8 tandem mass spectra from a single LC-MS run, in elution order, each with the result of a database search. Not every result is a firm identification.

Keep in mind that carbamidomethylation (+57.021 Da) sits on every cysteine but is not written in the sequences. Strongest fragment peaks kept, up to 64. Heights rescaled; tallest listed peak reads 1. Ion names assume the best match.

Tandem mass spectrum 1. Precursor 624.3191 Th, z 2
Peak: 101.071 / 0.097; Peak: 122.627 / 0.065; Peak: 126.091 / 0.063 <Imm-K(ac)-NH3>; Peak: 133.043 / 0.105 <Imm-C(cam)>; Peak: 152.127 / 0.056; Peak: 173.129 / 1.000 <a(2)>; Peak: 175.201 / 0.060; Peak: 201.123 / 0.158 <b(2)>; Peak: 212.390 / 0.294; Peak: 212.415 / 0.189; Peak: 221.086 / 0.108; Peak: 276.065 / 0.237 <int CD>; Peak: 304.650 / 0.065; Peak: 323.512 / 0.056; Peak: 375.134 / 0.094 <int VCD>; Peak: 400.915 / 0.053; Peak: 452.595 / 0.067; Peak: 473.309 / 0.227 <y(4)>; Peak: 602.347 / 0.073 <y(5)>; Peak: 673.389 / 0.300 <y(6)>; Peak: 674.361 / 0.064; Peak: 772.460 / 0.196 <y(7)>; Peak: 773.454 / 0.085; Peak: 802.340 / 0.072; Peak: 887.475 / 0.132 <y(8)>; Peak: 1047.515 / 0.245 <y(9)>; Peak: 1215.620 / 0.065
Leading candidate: TVCDVAEK[+42.0106]GVK
ID confidence: leaning, 80%
Also possible: TVCDVAEKGVK[+42.0106] (doubtful, 20%)
The site of the modification is ambiguous.
Observed mass: 1246.624 Da

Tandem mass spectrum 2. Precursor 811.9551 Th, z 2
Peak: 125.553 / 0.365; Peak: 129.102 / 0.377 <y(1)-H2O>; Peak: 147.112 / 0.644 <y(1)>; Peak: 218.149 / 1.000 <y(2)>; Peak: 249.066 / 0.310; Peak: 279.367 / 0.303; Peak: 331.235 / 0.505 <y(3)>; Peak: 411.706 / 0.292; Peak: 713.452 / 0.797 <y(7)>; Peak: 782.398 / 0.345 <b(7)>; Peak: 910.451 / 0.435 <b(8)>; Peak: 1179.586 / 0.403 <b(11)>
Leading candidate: AFGQAK[+42.0106]HQPTAIIAK
ID confidence: tentative, 60%
Also possible: [+42.0106]-AFGQAKHQPTAIIAK (doubtful, 30%)
The site of the modification is ambiguous.
Observed mass: 1621.896 Da

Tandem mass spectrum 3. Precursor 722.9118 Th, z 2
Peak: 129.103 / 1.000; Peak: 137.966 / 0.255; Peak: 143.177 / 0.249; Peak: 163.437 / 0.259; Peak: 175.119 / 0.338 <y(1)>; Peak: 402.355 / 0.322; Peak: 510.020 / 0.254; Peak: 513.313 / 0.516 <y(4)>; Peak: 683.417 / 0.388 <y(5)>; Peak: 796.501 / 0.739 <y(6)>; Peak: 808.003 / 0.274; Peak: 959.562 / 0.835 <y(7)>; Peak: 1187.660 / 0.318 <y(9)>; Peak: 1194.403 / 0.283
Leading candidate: KEDLYLK[+42.0106]PIQR
ID confidence: confident, 99%
Molecular formula: C66H109N17O19 | Bonds covered: 6 of 10 | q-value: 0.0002 | Observed mass: 1443.809 Da

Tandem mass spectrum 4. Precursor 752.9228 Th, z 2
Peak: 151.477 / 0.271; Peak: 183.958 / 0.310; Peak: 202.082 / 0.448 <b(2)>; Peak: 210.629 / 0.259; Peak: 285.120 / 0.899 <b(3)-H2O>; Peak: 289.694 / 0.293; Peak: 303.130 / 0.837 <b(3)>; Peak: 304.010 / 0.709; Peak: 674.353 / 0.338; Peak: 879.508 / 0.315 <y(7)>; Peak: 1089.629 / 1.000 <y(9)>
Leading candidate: SNTLPLATK[+42.0106]YNIK
ID confidence: leaning, 80%
Also possible: SNTLPLATKYNIK[+42.0106] (doubtful, 10%)
The site of the modification is ambiguous.
Observed mass: 1503.831 Da

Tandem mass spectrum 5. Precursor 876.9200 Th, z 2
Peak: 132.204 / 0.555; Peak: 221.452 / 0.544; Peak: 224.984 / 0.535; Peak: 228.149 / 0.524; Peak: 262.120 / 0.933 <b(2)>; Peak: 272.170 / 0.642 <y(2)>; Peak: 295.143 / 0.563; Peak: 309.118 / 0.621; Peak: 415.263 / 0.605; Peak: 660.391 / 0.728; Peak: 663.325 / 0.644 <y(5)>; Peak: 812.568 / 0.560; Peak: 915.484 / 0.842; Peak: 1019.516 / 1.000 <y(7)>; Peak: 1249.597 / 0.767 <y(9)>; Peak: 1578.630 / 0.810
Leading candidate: FNLETEWK[+42.0106]NNYPR
ID confidence: fairly confident, 90%
Molecular formula: C80H113N21O24 | Bonds covered: 5 of 12 | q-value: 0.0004 | Observed mass: 1751.825 Da

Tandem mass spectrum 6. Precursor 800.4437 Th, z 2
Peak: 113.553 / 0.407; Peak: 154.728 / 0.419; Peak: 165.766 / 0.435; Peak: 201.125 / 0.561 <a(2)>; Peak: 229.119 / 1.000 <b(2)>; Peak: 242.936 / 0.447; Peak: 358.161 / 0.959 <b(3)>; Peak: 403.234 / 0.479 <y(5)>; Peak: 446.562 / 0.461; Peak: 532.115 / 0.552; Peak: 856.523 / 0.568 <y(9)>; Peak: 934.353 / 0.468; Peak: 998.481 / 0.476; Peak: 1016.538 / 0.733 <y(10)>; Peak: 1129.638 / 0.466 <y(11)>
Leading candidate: VEEIICGLIK[+42.0106]GGAAK
ID confidence: fairly confident, 90%
Molecular formula: C70H122N18O22S | Bonds covered: 6 of 14 | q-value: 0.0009 | Observed mass: 1598.873 Da

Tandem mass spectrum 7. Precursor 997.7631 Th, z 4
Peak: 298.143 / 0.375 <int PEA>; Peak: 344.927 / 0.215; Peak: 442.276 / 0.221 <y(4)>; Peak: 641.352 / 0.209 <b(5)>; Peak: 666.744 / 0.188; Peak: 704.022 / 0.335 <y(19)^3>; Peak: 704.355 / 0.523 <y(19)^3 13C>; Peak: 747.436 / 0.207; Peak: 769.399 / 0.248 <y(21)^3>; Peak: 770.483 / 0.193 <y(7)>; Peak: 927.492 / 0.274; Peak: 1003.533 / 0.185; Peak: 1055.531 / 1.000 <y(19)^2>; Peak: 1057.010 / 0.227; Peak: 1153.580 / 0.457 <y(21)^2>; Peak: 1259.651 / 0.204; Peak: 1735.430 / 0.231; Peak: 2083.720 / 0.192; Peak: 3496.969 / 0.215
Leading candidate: ELEK[+42.0106]VTGTQFPEAPLPVPCNPNDVSHGYVTVKPGIR
ID confidence: tentative, 55%
Also possible: something else (tentative, 45%)
Observed mass: 3987.023 Da

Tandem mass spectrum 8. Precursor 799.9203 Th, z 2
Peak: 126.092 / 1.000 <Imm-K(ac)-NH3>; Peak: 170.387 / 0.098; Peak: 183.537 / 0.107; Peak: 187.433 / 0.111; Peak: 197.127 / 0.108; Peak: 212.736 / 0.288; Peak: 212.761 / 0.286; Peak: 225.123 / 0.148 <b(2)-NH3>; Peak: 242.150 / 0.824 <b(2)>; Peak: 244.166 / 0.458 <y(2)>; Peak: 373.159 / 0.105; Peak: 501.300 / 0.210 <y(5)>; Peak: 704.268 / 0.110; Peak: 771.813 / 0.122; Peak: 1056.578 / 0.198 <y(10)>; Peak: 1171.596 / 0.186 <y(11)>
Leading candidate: AK[+42.0106]WDAWNALGSLPK
ID confidence: fairly confident, 90%
Molecular formula: C75H111N19O20 | Bonds covered: 5 of 13 | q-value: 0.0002 | Observed mass: 1597.826 Da

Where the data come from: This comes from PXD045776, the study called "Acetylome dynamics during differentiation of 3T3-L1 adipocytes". This one is from Mus musculus. Sample conditions: strain: 3T3-L1; material: differentiating adipocyte cells; extract: acetyl-lysine peptide immunoaffinity enrichment. Digestion protease: trypsin. Instrument: Q Exactive HF.